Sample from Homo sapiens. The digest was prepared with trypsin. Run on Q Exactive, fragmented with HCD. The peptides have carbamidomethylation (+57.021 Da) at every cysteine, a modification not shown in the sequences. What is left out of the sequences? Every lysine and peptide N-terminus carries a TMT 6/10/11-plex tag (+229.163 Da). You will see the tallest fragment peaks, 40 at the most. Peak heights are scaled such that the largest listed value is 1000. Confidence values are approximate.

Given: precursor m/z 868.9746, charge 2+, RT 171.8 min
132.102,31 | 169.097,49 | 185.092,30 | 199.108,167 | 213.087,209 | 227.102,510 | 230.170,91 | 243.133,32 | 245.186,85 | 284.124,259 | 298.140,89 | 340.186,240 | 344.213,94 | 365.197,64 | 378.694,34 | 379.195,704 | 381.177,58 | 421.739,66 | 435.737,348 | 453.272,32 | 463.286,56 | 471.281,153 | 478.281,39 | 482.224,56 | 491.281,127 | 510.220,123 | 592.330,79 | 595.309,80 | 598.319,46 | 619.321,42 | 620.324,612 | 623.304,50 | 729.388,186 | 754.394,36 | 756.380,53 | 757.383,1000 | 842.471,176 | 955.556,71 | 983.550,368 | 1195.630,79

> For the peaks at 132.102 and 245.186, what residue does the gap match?
gap=113.084; residue=leucine or isoleucine (L/I); residue mass=113.084

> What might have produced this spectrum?
NFEHLIPDAPELI
Conf.: 99%

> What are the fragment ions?
132.102 = y1, 169.097 = AP internal, 185.092 = PD-CO internal, 199.108 = PE-CO internal, 213.087 = PD internal, 227.102 = PE internal, 230.170 = tag ion, 243.133 = EL internal, 245.186 = y2, 284.124 = PDA internal, 298.140 = APE internal, 340.186 = PEL internal, 344.213 = b1, 381.177 = PDAP internal, 453.272 = y4-H2O, 463.286 = a2, 471.281 = y4, 491.281 = b2, 510.220 = PDAPE internal, 592.330 = a3, 598.319 = b8++, 620.324 = b3, 623.304 = PDAPEL internal, 729.388 = a4, 754.394 = y7, 757.383 = b4, 955.556 = a6, 983.550 = b6, 1195.630 = b8

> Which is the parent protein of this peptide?
Coatomer subunit beta (COPB1, P53618), residues 165 to 177.

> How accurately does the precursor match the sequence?
The computed m/z is 868.9747; the error is therefore -0.1 ppm.

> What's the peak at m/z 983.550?
For m/z 983.550, the assignment is b6: the first 6 residues (NFEHLI), charge 1+.

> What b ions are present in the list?
b1, b2, b3, b4, b6 and b8.